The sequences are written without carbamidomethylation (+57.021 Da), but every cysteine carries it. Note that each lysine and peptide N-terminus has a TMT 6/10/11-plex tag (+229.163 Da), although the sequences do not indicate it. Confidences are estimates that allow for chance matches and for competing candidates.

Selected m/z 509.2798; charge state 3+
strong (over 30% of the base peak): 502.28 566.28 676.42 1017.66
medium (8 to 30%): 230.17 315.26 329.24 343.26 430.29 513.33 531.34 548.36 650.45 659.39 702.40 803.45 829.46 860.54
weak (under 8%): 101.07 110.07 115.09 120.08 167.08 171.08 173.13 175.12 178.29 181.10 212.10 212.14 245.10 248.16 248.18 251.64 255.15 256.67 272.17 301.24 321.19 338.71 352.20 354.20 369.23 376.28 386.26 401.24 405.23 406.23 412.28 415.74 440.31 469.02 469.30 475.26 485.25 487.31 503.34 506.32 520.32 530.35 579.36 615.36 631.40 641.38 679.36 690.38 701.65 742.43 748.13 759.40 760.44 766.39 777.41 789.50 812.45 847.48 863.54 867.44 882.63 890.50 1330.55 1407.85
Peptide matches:
- VTTQTSLPM[+15.9949]FR 99%
Modified residues: oxidation on M9
Mass error: +0.2 ppm
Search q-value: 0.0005
Protein's organism: Mus musculus
Neutral mass: 1524.818 Da
Residues the ladder does not order: P8-F10
Ion assignments:
  101.07 Imm-Q
  120.08 Imm-F
  175.12 y1
  230.17 intact tag
  301.24 a1
  329.24 b1
  405.23 y3-CH4SO
  412.28 b2-H2O
  430.29 b2
  502.28 y4-CH4SO
  503.34 a3
  513.33 b3-H2O
  531.34 b3
  566.28 y4
  615.36 y5-CH4SO
  631.40 a4
  641.38 b4-H2O
  659.39 b4
  679.36 y5
  702.40 y6-CH4SO
  742.43 b5-H2O
  760.44 b5
  766.39 y6
  803.45 y7-CH4SO
  829.46 b6-H2O
  847.48 b6
  867.44 y7

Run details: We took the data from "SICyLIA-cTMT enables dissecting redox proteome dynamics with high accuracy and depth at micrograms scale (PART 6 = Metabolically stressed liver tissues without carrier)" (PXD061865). The biological source of the sample is Mus musculus. Sample details: strain: C57BL/6J background; material: liver; tmt channels: wild type and ob/ob mouse livers. Proteins were digested with trypsin. Run on Orbitrap Fusion Lumos. Charge deconvolution was applied to those fragments whose charge was readable.